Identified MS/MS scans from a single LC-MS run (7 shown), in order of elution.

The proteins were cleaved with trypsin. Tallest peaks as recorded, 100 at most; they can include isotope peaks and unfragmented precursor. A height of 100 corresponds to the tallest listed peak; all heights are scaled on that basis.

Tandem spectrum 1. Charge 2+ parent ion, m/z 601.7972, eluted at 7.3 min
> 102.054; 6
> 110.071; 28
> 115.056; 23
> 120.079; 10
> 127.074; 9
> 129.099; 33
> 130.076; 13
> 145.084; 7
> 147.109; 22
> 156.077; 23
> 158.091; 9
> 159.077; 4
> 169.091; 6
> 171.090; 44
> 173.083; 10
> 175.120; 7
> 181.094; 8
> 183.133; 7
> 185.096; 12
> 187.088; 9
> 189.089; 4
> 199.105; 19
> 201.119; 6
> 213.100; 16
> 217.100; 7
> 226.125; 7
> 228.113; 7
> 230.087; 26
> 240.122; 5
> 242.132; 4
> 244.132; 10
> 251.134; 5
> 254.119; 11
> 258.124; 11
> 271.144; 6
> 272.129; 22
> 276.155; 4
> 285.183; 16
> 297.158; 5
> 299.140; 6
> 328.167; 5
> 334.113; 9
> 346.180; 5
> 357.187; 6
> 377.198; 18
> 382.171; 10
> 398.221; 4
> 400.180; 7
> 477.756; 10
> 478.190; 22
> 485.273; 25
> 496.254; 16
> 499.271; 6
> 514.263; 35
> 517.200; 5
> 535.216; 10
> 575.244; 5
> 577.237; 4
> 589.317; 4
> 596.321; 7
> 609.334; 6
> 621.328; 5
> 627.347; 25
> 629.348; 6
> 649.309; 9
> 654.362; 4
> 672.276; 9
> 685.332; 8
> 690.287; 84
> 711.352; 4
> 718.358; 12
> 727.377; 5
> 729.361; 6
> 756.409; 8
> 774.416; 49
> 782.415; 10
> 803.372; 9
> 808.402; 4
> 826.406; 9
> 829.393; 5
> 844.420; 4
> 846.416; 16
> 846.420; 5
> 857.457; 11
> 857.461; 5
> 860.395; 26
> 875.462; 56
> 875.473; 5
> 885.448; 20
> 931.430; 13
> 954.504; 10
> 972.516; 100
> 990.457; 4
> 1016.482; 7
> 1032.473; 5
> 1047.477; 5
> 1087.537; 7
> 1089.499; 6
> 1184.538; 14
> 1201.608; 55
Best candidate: GGDPTFIHTEK as its M+1 isotope (99%)
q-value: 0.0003
Peaks accounted for: 102.05 imm E; 110.07 imm H; 120.08 imm F; 276.16 y2; 377.20 y3; 398.22 int FIH; 477.76 y8-H2O²⁺; 496.25 y4-H2O; 514.26 y4; 575.24 b6; 596.32 int PTFIH; 609.33 y5-H2O; 627.35 y5; 756.41 y6-H2O; 774.42 y6; 857.46 y7-H2O; 875.46 y7; 954.50 y8-H2O; 972.52 y8; 1087.54 y9

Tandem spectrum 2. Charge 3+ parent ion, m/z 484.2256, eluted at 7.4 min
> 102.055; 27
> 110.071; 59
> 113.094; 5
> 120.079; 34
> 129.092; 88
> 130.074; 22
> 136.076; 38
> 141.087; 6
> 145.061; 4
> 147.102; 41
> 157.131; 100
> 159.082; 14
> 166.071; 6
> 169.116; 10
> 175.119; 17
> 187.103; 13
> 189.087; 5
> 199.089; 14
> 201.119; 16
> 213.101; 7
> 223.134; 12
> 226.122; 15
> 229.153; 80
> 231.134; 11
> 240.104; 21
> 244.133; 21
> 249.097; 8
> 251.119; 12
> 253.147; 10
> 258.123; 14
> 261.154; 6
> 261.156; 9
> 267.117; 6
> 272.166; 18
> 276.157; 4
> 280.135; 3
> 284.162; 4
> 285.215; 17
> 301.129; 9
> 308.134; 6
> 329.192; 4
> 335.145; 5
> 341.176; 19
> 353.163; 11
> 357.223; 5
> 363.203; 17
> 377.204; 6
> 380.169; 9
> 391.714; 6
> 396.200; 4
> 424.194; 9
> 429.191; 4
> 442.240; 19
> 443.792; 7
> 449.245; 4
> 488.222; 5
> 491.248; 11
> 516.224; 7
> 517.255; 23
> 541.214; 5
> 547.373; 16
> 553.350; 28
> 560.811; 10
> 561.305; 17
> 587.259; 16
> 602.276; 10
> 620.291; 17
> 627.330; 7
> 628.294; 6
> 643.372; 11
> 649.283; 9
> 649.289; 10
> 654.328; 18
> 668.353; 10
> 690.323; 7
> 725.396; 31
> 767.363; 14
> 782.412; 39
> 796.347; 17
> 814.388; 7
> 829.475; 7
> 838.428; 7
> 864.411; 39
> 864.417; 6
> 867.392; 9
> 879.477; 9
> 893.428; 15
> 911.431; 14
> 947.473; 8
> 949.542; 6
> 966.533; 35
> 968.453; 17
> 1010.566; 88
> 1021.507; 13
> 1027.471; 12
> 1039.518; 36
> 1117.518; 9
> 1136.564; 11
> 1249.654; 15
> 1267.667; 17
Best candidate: ASQHYPFENTEK (95%)
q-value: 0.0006; Specificity: one end was not made by the enzyme
Peaks accounted for: 102.06 imm E; 110.07 imm H; 120.08 imm F; 136.08 imm Y; 276.16 y2; 377.20 y3; 396.20 a4; 424.19 b4; 491.25 y4; 587.26 b5; 602.28 y5-H2O; 620.29 y5; 690.32 y11²⁺; 767.36 y6; 864.41 y7; 1027.47 y8

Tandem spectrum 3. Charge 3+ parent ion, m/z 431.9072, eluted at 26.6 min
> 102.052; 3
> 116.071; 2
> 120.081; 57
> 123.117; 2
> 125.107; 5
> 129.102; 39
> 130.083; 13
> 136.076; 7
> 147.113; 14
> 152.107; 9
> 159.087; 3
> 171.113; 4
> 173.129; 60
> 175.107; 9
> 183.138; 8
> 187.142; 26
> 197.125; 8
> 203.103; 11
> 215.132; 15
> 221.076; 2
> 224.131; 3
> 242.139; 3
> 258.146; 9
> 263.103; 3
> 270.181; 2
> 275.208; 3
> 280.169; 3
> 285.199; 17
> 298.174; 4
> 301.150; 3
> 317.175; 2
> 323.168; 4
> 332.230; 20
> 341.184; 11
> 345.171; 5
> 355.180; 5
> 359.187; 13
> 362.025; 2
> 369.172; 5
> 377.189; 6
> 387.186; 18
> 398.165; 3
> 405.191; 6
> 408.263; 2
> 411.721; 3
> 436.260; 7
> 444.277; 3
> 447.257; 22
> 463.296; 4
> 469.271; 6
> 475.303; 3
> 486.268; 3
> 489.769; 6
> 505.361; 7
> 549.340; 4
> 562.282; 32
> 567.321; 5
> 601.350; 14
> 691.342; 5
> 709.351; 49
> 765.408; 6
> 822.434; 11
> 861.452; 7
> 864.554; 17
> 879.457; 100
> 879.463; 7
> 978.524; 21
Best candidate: LTTVGLFDDGKK (99%)
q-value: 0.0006; Specificity: one end was not made by the enzyme
Peaks accounted for: 120.08 imm F; 129.10 y1-H2O; 147.11 y1; 171.11 int GL; 175.11 int TT-CO; 187.14 a2; 203.10 int TT; 224.13 y4²⁺; 258.15 int TVG; 263.10 int FD; 270.18 int VGL; 275.21 y2; 298.17 b3-H2O; 301.15 int DGK; 332.23 y3; 355.18 y6²⁺; 411.72 y7²⁺; 447.26 y4; 489.77 y9²⁺; 562.28 y5; 691.34 y6-H2O; 709.35 y6; 822.43 y7; 861.45 y8-H2O; 879.46 y8; 978.52 y9

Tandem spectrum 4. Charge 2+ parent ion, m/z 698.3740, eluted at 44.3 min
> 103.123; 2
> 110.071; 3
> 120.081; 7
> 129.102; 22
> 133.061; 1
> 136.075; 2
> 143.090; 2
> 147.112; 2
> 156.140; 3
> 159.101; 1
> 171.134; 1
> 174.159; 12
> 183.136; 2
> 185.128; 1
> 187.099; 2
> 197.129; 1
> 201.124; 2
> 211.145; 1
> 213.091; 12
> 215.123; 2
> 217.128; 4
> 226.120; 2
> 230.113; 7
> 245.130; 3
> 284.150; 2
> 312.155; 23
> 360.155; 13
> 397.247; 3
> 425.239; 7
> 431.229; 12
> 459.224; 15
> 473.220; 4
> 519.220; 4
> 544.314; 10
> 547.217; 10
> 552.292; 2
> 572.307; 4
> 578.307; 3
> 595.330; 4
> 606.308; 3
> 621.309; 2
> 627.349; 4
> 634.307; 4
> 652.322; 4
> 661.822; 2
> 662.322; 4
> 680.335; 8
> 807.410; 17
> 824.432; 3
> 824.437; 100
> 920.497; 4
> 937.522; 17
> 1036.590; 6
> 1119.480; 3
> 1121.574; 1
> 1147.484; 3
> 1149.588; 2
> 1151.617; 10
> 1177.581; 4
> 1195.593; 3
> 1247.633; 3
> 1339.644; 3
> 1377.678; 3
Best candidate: FPDVIPLNNRPN (90%)
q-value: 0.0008; Specificity: one end was not made by the enzyme
Peaks accounted for: 120.08 imm F; 133.06 y1; 211.15 int IP; 230.11 y2; 245.13 b2; 312.16 int PDV; 360.16 b3; 425.24 int PDVI; 431.23 a4; 459.22 b4; 544.31 a5; 572.31 b5; 595.33 int PLNNR; 807.41 y7-NH3; 824.44 y7; 920.50 y8-NH3; 937.52 y8; 1036.59 y9; 1151.62 y10

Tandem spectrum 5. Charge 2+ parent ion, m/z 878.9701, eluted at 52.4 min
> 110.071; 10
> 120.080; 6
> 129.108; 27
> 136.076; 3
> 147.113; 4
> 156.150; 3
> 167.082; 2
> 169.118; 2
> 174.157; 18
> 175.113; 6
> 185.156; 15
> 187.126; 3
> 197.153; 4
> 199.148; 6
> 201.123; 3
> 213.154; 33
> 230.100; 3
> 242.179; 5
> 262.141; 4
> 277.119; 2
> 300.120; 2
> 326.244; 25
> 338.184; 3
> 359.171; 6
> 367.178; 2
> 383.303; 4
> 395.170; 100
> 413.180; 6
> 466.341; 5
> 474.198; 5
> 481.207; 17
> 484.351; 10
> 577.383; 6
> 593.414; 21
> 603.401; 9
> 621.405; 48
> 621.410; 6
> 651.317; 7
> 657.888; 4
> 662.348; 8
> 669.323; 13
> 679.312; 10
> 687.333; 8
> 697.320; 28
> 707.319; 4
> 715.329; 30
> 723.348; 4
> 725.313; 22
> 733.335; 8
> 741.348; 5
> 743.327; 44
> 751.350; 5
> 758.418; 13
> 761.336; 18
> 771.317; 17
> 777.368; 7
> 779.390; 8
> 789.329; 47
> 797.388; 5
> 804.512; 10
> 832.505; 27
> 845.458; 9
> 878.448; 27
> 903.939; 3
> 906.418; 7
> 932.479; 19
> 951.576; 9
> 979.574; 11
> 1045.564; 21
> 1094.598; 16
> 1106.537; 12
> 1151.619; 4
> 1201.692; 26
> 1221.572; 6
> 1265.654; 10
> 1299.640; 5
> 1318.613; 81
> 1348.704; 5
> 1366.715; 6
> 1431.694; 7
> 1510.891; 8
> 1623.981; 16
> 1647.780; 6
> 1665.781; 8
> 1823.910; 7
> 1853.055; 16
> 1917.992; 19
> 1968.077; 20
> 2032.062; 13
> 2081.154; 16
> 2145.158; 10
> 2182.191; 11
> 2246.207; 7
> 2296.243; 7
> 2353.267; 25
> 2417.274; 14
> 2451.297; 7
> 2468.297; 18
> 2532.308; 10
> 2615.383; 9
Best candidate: VILLPDSIEDESTGLR (90%)
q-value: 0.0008; Specificity: one end was not made by the enzyme
Peaks accounted for: 326.24 b3; 662.35 y6; 777.37 y7; 906.42 y8; 1106.54 y10; 1221.57 y11; 1318.61 y12; 1431.69 y13

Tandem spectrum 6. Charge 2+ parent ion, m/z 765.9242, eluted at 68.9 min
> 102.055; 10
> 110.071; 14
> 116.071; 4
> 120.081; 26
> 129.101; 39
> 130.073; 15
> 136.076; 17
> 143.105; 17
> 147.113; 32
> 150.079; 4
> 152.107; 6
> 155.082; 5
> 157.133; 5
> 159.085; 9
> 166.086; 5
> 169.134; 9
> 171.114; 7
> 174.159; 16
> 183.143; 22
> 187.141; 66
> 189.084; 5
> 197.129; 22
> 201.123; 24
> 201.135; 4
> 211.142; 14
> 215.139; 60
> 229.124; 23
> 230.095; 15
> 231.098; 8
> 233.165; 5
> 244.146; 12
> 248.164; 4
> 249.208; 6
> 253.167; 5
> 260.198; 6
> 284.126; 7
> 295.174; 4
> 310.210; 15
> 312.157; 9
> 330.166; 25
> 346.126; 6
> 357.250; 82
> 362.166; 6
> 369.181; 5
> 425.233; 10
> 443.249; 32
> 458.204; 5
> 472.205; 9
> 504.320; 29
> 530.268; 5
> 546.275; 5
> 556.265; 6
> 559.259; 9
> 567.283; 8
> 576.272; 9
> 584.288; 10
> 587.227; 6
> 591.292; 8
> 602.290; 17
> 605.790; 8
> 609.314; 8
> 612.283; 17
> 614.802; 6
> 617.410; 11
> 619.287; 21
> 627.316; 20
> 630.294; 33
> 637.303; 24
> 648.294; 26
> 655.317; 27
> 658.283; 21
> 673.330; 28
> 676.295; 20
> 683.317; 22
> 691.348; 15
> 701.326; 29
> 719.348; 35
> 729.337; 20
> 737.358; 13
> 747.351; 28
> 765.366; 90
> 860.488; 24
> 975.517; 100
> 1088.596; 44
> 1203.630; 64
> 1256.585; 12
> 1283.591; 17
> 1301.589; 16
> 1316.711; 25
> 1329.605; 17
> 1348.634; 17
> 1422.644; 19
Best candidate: LTLDIN(+0.98)NELFPIK (98%)
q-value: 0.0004
Peaks accounted for: 102.06 imm E; 120.08 imm F; 129.10 y1-H2O; 147.11 y1; 187.14 a2; 197.13 b2-H2O; 215.14 b2; 260.20 y2; 310.21 b3-H2O; 312.16 int TLD-H2O; 330.17 int TLD; 357.25 y3; 443.25 b4; 472.21 int IN(+0.98)NE; 504.32 y4; 617.41 y5; 860.49 y7; 975.52 y8; 1088.60 y9; 1203.63 y10; 1316.71 y11

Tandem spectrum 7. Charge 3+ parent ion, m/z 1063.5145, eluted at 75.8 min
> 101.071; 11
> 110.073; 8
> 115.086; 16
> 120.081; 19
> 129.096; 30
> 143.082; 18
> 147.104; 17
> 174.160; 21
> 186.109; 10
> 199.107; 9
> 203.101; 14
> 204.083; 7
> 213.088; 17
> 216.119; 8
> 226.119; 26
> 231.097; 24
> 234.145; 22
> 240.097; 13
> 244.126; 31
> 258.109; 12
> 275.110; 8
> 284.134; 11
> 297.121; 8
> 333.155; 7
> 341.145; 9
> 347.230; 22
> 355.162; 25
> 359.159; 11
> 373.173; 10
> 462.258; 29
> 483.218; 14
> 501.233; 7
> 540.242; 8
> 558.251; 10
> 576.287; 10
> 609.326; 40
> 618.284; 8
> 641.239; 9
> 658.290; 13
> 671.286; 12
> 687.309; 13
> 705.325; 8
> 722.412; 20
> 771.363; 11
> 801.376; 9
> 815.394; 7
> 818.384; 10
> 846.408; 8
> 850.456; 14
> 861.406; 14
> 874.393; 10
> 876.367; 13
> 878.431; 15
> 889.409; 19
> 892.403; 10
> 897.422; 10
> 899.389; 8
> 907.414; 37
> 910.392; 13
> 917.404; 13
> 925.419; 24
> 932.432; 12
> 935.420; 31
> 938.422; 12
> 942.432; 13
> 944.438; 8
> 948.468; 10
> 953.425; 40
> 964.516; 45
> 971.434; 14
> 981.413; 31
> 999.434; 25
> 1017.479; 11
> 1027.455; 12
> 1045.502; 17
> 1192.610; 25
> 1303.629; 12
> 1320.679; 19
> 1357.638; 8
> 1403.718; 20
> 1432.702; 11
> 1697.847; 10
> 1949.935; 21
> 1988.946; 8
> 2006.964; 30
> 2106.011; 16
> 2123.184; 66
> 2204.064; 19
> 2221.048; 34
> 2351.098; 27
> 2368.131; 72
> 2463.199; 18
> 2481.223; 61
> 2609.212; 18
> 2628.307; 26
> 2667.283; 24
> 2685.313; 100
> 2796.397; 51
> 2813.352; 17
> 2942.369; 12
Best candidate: AATEQGFLFVDGHDFTQEEVNQLFDLSK as its M+3 isotope (98%)
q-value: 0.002
Peaks accounted for: 101.07 imm Q; 110.07 imm H; 115.09 a2; 120.08 imm F; 143.08 b2; 213.09 int TE-H2O; 226.12 b3-H2O; 231.10 int TE; 234.15 y2; 240.10 int EQ-H2O; 244.13 b3; 258.11 int EQ; 333.16 int QGF; 341.15 int TEQ-H2O; 347.23 y3; 355.16 b4-H2O; 359.16 int TEQ; 373.17 b4; 462.26 y4; 483.22 b5-H2O; 501.23 b5; 540.24 b6-H2O; 558.25 b6; 609.33 y5; 687.31 b7-H2O; 705.33 b7; 722.41 y6; 801.38 b8-NH3; 818.38 b15²⁺; 850.46 y7; 948.47 b9-NH3; 964.52 y8; 1192.61 y10; 1432.70 y12-NH3; 1697.85 y14; 1949.94 y16; 1988.95 y17-H2O; 2006.96 y17; 2221.05 y19; 2351.10 y20-NH3; 2368.13 y20; 2463.20 y21-H2O; 2481.22 y21; 2628.31 y22; 2667.28 y23-H2O; 2685.31 y23; 2813.35 y24; 2942.37 y25